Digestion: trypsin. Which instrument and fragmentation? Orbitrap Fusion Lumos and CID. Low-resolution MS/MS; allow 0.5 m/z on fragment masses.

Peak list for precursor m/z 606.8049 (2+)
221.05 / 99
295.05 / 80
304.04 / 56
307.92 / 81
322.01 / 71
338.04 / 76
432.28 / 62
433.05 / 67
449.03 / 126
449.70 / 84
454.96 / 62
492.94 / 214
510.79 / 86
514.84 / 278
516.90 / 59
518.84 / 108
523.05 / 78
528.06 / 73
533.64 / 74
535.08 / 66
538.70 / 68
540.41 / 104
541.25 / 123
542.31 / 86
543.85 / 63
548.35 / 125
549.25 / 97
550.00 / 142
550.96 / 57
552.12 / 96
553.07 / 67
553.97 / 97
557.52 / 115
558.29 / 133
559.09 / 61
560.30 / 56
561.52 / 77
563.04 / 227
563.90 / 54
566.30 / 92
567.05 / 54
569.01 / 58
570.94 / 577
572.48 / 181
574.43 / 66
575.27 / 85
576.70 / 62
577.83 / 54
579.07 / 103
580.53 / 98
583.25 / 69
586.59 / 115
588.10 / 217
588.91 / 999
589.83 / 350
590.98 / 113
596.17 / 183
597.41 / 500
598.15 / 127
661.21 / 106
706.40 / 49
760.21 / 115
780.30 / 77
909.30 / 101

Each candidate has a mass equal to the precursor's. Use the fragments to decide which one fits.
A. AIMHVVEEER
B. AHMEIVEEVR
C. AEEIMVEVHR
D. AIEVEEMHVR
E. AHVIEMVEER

Candidate A. For the b and y ions, the match counts are 11 for A, 1 for B, 3 for C, 3 for D and 8 for E.

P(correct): 98%
Assigned peaks: 304.04 is y2, 433.05 is y3, 449.03 is y7++, 514.84 is y8++, 552.12 is b5, 570.94 is y9++, 597.41 is p-H2O++, 661.21 is y5, 760.21 is y6, 780.30 is b7, 909.30 is b8